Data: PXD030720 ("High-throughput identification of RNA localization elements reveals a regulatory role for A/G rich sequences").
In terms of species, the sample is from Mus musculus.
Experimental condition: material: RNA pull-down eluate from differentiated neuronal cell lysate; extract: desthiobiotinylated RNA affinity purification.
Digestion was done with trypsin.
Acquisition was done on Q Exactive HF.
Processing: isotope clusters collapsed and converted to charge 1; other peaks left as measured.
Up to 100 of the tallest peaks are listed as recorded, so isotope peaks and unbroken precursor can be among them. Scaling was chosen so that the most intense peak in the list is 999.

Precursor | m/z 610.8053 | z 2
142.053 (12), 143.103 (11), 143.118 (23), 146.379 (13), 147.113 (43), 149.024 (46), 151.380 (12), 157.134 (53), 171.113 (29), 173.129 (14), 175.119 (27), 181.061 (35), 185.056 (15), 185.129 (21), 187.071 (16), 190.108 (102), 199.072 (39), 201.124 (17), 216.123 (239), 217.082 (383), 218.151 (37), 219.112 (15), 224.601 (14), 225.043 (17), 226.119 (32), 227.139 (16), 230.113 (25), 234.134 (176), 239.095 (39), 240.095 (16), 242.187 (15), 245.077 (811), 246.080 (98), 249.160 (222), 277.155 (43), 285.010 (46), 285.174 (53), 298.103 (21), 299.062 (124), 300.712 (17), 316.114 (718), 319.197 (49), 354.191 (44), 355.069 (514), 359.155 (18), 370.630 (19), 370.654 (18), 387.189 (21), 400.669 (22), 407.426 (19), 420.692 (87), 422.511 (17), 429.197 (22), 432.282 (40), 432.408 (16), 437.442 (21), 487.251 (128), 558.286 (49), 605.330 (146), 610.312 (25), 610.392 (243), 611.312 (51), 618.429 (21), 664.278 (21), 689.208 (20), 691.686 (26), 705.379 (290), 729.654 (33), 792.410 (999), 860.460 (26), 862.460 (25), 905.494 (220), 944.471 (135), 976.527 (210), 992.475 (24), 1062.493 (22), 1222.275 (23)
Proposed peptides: {"DEALSGSELTAK": 0.99}
Mods: none
Formula: C50H85N13O22
Monoisotopic mass: 1219.5932 Da
Precursor error: +2.3 ppm
Intensity explained: 55%
Protein match: Transformation/transcription domain-associated protein (Trrap, Q80YV3)
Matched peaks: 792.410 (y_8) | 245.077 (b_2) | 316.114 (b_3) | 217.082 (a_2) | 705.379 (y_7) | 905.494 (y_9) | 976.527 (y_10) | 246.080 (b_2 M+1) | 157.134 (internal AL-CO) | 319.197 (y_3) | 147.113 (y_1) | 432.282 (y_4) | 218.151 (y_2) | 429.197 (b_4) | 185.129 (internal AL) | 387.189 (internal GSEL) | 298.103 (b_3-H2O) | 201.124 (y_2-NH3)